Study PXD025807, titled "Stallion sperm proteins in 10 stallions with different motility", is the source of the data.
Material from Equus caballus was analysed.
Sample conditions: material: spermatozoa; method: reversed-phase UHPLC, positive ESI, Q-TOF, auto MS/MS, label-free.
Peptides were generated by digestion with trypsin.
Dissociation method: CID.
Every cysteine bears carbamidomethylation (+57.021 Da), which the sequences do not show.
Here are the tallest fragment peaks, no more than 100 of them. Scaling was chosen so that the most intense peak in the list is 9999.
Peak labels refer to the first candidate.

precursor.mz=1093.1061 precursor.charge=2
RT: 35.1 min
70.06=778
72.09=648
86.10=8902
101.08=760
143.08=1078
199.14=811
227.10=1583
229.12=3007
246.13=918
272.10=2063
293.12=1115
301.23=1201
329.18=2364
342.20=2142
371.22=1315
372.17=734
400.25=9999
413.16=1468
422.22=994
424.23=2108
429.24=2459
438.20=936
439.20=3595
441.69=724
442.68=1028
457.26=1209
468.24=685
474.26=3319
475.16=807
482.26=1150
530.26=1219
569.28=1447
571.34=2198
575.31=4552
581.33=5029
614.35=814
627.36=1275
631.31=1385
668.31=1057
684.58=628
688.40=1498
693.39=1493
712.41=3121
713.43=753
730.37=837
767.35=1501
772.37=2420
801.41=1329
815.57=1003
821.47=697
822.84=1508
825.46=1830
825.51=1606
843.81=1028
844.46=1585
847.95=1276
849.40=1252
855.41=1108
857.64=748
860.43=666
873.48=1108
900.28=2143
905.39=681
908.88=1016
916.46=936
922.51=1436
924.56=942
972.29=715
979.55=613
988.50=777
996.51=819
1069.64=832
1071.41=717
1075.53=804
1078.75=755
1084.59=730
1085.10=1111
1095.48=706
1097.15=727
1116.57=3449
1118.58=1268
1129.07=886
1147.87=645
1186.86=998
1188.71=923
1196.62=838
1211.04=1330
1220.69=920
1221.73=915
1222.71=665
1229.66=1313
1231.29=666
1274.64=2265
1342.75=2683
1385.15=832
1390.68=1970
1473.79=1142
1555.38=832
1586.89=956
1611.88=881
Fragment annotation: [(474.26, "y4"), (575.31, "y5"), (688.40, "y6"), (825.46, "y7"), (988.50, "y8"), (1116.57, "y9"), (1229.66, "y10"), (1342.75, "y11"), (1473.79, "y12"), (1586.89, "y13"), (922.51, "y16++"), (229.12, "b2"), (342.20, "b3"), (712.41, "b7"), (1069.64, "b10"), (329.18, "y3-NH3"), (581.33, "b6-H2O"), (847.95, "b15-NH3++"), (1084.59, "precursor-NH3++"), (86.10, "imm. L/I")]
Interpretation: DLIVSALMLIQYHLTQQAK (confident)
Modified residues: none
Error: -0.0 ppm
Backbone bonds with an ion: 12 of 18
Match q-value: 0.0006